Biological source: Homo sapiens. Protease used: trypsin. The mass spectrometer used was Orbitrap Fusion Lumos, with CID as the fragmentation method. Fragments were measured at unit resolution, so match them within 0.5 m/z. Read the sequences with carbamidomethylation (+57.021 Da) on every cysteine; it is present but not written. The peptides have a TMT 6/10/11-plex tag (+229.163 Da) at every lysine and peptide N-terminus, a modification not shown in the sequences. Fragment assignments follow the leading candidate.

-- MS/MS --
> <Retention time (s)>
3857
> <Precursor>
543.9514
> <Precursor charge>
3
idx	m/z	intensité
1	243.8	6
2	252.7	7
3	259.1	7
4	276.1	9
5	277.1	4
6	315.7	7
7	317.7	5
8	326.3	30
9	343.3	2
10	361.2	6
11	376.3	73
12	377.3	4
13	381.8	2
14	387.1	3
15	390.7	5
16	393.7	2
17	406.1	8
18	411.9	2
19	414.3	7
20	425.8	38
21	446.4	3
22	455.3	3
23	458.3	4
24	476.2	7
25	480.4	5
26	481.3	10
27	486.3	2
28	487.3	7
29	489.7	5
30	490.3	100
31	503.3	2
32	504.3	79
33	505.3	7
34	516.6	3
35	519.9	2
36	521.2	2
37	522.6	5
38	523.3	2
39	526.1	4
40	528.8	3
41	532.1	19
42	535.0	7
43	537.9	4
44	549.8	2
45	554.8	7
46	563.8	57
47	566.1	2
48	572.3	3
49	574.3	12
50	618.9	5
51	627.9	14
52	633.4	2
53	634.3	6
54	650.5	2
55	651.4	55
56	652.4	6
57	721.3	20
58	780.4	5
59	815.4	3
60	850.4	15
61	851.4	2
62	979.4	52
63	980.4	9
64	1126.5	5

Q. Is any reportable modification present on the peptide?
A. Yes. To report: oxidation on M4.

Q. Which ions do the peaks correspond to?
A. y2++ 252.7; y3++ 326.3; b1 343.3; b4++ 361.2; y1 376.3; y1 iso1 377.3; y4++ 390.7; b2 414.3; b5++ 425.8; y5++ 455.3; b6-H2O++ 481.3; y2-H2O 486.3; y2-NH3 487.3; b6++ 490.3; y2 504.3; y2 iso1 505.3; y6++ 528.8; b7-H2O++ 554.8; b7++ 563.8; b3 574.3; b8++ 627.9; y3-H2O 633.4; y3-NH3 634.3; y3 651.4; y3 iso1 652.4; b4 721.3; y4 780.4; b5 850.4; b5 iso1 851.4; b6 979.4; b6 iso1 980.4; b7 1126.5

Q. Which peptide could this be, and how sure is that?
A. LACM[Oxidation]EEFQK, 0.99

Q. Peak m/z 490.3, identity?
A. mz=490.3; ion=b6++; description=the first 6 residues (LACMEE), charge 2+

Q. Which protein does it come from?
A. Cytoskeleton-associated protein 5 (CKAP5, Q14008), residues 617 to 625.